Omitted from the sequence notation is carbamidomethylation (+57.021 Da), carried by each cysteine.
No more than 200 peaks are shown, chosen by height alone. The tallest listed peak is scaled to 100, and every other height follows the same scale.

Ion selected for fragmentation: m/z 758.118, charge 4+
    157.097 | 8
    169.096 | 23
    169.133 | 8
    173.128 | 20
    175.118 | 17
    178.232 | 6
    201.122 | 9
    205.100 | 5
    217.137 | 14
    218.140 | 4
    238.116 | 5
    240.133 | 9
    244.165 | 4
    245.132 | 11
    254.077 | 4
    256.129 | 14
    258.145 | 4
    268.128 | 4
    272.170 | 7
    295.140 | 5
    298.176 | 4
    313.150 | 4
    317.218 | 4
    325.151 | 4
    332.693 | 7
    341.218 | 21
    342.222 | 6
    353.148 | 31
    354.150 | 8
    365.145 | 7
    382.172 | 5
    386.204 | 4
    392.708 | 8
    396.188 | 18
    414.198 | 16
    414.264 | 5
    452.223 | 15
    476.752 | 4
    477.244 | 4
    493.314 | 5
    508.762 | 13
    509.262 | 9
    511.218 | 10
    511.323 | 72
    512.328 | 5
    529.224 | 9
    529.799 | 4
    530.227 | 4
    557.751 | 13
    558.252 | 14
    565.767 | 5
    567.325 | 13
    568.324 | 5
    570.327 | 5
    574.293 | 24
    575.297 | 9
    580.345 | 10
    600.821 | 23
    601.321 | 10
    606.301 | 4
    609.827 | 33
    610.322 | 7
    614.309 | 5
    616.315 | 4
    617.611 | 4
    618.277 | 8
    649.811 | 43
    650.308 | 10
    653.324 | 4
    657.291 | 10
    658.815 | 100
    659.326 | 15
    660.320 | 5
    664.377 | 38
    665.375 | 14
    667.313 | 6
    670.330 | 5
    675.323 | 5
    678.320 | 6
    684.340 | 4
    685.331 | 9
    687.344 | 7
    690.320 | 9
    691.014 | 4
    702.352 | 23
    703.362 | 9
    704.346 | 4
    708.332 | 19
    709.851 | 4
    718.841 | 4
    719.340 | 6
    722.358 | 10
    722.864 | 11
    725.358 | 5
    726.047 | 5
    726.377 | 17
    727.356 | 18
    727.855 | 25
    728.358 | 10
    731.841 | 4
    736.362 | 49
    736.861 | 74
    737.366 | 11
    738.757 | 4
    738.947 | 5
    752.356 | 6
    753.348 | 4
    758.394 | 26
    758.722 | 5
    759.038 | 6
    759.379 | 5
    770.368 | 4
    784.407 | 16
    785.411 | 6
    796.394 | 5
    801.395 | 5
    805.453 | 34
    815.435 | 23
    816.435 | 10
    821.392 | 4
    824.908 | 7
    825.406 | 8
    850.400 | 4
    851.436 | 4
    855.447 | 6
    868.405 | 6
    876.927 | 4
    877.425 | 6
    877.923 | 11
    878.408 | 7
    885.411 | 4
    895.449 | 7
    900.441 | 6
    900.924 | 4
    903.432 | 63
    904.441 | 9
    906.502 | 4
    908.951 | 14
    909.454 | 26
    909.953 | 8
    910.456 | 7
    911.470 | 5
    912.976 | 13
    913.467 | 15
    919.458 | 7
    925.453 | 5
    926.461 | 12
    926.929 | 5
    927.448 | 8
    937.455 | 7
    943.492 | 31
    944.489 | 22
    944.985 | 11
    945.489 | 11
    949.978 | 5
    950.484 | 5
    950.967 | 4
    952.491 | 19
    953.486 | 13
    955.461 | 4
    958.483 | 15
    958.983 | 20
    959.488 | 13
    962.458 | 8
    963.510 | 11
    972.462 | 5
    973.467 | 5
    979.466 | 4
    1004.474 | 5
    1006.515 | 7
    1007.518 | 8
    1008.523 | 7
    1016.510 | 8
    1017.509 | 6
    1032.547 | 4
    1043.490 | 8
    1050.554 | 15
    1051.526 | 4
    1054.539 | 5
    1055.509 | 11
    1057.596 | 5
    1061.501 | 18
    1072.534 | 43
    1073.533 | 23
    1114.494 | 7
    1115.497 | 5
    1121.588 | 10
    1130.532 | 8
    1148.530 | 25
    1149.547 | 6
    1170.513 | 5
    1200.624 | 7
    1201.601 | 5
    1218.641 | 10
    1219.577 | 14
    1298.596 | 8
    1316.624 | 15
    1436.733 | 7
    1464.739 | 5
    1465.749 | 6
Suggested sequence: TNHVSKEEAGVPRGEGPAVPGDT(+79.97)PPPTPR (prob. 0.90)
Molecular formula: C126H202N39O46P
Bond coverage: 11 of 28
From protein: Liprin-alpha-3 (Ppfia3, P60469)
Organism: Mus musculus
Order not shown by the fragments: T1-N2, H3-V4, S5-E7, A9-G16, P17-A18, P20-T23, P25-T27
Assigned peaks: y1 175.118 | y2 272.170 | y6 2+ 332.693 | y7-H2O 2+ 414.198 | b4 452.223 | y10-H3PO4 2+ 508.762 | y10-H3PO4 2+ iso1 509.262 | y10 2+ 557.751 | y10 2+ iso1 558.252 | y5 567.325 | y5 iso1 568.324 | b18 3+ 606.301 | b12-H2O 2+ 616.315 | y6 664.377 | y6 iso1 665.375 | y21 3+ 702.352 | y27 4+ 704.346 | b14-H2O 2+ 722.864 | b7 796.394 | b16 2+ 824.908 | b16 2+ iso1 825.406 | b18-NH3 2+ 900.441 | b18 2+ 908.951 | b18 2+ iso1 909.454 | b18 2+ iso2 909.953 | b18 2+ iso3 910.456 | y9-H3PO4 919.458 | b19-NH3 2+ 949.978 | b19-NH3 2+ iso1 950.484 | b19 2+ 958.483 | b19 2+ iso1 958.983 | b19 2+ iso2 959.488 | y10-H3PO4 1016.510 | y10-H3PO4 iso1 1017.509 | y10 1114.494 | y10 iso1 1115.497

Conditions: The sample analysed here came from Mus musculus. Conditions of this sample: strain: C57; material: sensorimotor cortex homogenate; treatment: alpha-synuclein preformed fibrils; time: 3 months post-injection; extract: phosphopeptide enrichment (PolyMAC). Proteins were digested with trypsin. Spectra from Orbitrap Fusion Lumos, fragmentation method HCD.